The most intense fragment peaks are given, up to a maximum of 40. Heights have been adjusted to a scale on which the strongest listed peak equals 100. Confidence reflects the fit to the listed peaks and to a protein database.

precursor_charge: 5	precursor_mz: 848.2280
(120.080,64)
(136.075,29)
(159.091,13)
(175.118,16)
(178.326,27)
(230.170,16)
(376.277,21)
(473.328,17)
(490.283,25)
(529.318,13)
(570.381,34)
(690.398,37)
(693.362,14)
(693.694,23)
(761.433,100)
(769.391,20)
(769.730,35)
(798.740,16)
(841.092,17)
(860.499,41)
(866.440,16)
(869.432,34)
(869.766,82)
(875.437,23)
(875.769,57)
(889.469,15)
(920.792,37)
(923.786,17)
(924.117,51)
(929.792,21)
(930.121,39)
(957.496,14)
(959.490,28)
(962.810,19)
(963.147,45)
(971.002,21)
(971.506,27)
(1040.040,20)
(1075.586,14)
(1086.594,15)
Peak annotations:
| m/z | ion |
|---|---|
| 175.118 | y1+ |
| 490.283 | y4+ |
| 690.398 | y6+ |
| 761.433 | y7+ |
| 860.499 | y8+ |
| 1075.586 | y10+ |
| 529.318 | b3+ |
| 959.490 | b7+ |
| 889.469 | b12++ |
| 971.002 | b13++ |
| 693.362 | b14+++ |
| 769.391 | b16+++ |
| 875.437 | b20+++ |
| 929.792 | b21+++ |
| 962.810 | b22+++ |
| 120.080 | imm F |
| 136.075 | imm Y |
| 230.170 | whole tag |
| 693.694 | b14+++ isotope |
| 769.730 | b16+++ isotope |
| 875.769 | b20+++ isotope |
| 930.121 | b21+++ isotope |
| 963.147 | b22+++ isotope |
| 971.506 | b13++ isotope |
Putative IDs:
1. [TMT6plex]-GLEVTDDSPK[TMT6plex]YNYHLDSSGSYVFENTVATVMALR (0.90)
PTMs: a TMT 6/10/11-plex tag on the N-terminus and a TMT 6/10/11-plex tag on K10
Theoretical neutral mass: 4236.1091 Da
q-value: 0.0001
Protein's organism: Homo sapiens
Neutral mass: 4236.104 Da
Residues whose order the peaks leave open: G1-E3, V4-D7, S8-N12, L15-D16, S17-S20, F23-E24, N25-T26, T29-V30, M31-L33

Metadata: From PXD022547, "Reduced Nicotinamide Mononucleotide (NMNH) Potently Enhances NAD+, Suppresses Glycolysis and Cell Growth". This sample is of Homo sapiens origin. Sample details: material: cultured cells. The proteins underwent trypsin digestion. These are HCD spectra acquired on Orbitrap Fusion Lumos.